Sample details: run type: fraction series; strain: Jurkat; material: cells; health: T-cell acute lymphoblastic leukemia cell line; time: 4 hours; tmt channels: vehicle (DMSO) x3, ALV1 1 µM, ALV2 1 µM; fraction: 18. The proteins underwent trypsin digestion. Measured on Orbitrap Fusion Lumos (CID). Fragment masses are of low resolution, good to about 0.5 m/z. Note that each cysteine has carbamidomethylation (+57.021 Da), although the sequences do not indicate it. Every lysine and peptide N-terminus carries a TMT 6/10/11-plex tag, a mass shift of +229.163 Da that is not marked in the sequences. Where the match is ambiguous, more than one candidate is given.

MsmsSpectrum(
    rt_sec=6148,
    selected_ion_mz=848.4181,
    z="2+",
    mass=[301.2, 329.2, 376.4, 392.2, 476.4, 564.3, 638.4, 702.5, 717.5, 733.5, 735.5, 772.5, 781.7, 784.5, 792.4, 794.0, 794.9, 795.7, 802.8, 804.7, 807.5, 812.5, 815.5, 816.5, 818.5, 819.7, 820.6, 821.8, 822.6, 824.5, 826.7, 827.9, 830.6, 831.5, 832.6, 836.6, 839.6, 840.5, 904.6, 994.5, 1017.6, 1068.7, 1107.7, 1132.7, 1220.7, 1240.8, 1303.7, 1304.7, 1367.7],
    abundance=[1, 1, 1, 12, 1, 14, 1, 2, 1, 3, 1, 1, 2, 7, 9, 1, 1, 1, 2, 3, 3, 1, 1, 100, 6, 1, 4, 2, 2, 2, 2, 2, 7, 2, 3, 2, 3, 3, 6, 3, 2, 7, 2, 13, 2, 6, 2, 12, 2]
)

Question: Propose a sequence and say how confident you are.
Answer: {"VM[Oxidation]LISDIDGDGCR": "99%"}

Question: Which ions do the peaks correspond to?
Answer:
ion	m/z
y5	564.3
b8	1132.7
y3	392.2
b10	1304.7
y7	792.4
b6	904.6
precursor-H2O 2+	839.6
y9	994.5
b7	1017.6
b2	476.4

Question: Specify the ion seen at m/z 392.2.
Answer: m/z 392.2 is labelled y3, which refers to the last 3 residues (GCR), charge 1+.

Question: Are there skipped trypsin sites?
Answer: Missed cleavages: none.

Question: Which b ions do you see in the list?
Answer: b2, b6, b7, b8 and b10.

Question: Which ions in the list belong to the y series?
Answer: y3, y5, y7 and y9.